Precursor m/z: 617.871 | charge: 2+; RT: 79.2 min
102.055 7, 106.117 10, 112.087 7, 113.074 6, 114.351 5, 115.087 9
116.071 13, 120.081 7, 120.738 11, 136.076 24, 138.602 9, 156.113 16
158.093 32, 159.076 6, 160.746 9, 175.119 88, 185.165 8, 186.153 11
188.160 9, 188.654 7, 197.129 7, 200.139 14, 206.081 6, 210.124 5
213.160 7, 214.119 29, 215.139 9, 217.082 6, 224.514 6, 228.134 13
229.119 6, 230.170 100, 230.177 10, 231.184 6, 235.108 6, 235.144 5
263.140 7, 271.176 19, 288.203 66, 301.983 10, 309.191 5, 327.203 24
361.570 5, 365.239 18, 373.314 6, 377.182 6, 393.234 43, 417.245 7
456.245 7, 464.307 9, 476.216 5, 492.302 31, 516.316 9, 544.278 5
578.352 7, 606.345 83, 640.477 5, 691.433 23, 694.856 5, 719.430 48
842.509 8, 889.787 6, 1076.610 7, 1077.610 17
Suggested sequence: (tmt)-YVNLVELR
Estimated confidence: very strong
Modified residues: a TMT 6/10/11-plex tag on the N-terminus | Formula: C54[13C]4H96N13[15N]O15 | Matched intensity: 72% | Cleavages seen: 7 of 7 | Protein's organism: Drosophila melanogaster | Order taken from the database: none
Ions assigned:
* 102.055 = Imm-E
* 112.087 = Imm-R-NH3
* 136.076 = Imm-Y
* 158.093 = y1-NH3+
* 175.119 = y1+
* 185.165 = internal-LV-CO
* 200.139 = internal-NL-CO
* 213.160 = internal-LV
* 214.119 = internal-VN
* 228.134 = internal-NL
* 229.119 = internal-VE
* 230.170 = intact tag
* 271.176 = y2-NH3+
* 288.203 = y2+
* 327.203 = internal-VNL
* 365.239 = a1+
* 393.234 = b1+
* 417.245 = y3+
* 456.245 = internal-NLVE
* 464.307 = a2+
* 492.302 = b2+
* 516.316 = y4+
* 578.352 = a3+
* 606.345 = b3+
* 691.433 = a4+
* 719.430 = b4+
* 842.509 = y7+

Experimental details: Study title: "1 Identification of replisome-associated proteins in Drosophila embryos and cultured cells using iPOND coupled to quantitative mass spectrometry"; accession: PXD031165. organism=Drosophila melanogaster. Conditions of this sample: material: whole embryos; time: 3-5 h after egg laying (post-MZT); extract: iPOND streptavidin pull-down of EdU-labelled nascent chromatin; multiplexed conditions: EdU pulse and thymidine chase replicates. Protein digestion was performed with trypsin. For these spectra the fragmentation method was HCD.